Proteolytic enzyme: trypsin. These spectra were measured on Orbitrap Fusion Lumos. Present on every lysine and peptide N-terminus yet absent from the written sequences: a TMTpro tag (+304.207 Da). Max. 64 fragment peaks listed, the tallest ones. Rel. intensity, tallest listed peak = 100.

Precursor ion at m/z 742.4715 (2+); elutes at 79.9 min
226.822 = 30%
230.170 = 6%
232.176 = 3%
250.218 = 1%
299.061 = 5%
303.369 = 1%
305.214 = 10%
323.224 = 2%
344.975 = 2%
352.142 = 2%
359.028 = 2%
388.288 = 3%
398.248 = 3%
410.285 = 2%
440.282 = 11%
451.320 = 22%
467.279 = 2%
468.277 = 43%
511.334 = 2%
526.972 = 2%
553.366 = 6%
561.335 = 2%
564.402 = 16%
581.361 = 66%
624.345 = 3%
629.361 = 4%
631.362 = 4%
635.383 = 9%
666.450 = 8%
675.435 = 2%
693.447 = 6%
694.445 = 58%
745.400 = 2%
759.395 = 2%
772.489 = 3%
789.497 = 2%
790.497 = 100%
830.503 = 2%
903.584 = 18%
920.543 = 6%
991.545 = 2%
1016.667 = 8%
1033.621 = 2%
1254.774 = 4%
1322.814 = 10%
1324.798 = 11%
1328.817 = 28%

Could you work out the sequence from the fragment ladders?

The uncharged mass of the precursor at m/z 742.4715 (2+) is 1482.928 Da.

y ions: C-terminus first, starting mass water plus a proton (19.018):
y1 451.320: +432.302 = K(+304.21)
y2 564.402: +113.082 = L/I
y3 693.447: +129.045 = E
y4 790.497: +97.050 = P
y5 903.584: +113.087 = L/I
y6 1016.667: +113.083 = L/I
Last y ion to whole peptide (MH+): 467.27 = Y with the terminal +304.21

The b series is read from the N-terminus and starts from a proton (1.007):
b1 468.277: +467.270 = Y with the terminal +304.21
b2 581.361: +113.084 = L/I
b3 694.445: +113.084 = L/I
b5 920.543: +226.098 = a gap that could be E + P
b6 1033.621: +113.078 = L/I
Mass difference, last b ion to MH+ minus H2O: 432.30 = K(+304.21)

Matched to YIIPELK, 1482.931 Da calc. The mass differences alone cannot distinguish L from I.

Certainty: 0.99
Peak annotations: 305.214 (cleaved tag) | 440.282 (a1) | 451.320 (y1) | 468.277 (b1) | 553.366 (a2) | 564.402 (y2) | 581.361 (b2) | 666.450 (a3) | 675.435 (y3-H2O) | 693.447 (y3) | 694.445 (b3) | 772.489 (y4-H2O) | 790.497 (y4) | 903.584 (y5) | 920.543 (b5) | 1016.667 (y6) | 1033.621 (b6)